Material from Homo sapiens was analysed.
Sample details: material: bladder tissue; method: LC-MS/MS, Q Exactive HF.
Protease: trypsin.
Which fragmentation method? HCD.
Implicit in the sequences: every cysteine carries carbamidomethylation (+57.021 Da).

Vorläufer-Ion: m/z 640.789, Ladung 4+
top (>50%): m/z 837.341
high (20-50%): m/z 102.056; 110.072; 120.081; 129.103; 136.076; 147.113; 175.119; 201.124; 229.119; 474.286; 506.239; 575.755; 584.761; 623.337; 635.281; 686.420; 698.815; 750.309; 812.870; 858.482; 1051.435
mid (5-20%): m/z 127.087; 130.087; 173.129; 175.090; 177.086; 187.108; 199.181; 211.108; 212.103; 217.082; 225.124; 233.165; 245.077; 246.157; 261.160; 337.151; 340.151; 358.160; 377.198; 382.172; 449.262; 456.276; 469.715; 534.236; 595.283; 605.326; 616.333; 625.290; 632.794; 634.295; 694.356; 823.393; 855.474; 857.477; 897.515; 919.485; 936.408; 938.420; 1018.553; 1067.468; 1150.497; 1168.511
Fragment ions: 837.341 (y7), 575.755 (b10-H2O 2+), 750.309 (y6), 635.281 (y5), 201.124 (internal TV), 102.056 (immonium E), 175.119 (y1), 698.815 (b12 2+), 584.761 (b10 2+), 110.072 (immonium H), 229.119 (internal EV), 1051.435 (y9), 812.870 (b14 2+), 506.239 (y4), 936.408 (y8), 187.108 (internal VS), 634.295 (b11 2+), 377.198 (y3), 173.129 (internal TV-CO), 625.290 (b11-H2O 2+), 211.108 (internal EV-H2O), 245.077 (internal ED), 469.715 (b8 2+), 823.393 (b7), 938.420 (b8), 340.151 (internal EEV-H2O), 246.157 (y2), 694.356 (b6), 1168.511 (b10), 534.236 (b9 2+), 1067.468 (b9), 1150.497 (b10-H2O), 595.283 (b5), 217.082 (internal ED-CO), 358.160 (internal EEV)
Peptide call: HKAEEVEDETVELDVSDEEMAR
Probability correct: 0.99
Modifications: none
Formula: C104H166N28O45S
Matched intensity: 61%
Backbone bonds with an ion: 17 of 21
Species: Homo sapiens
Stretches of unproven order: H1-E5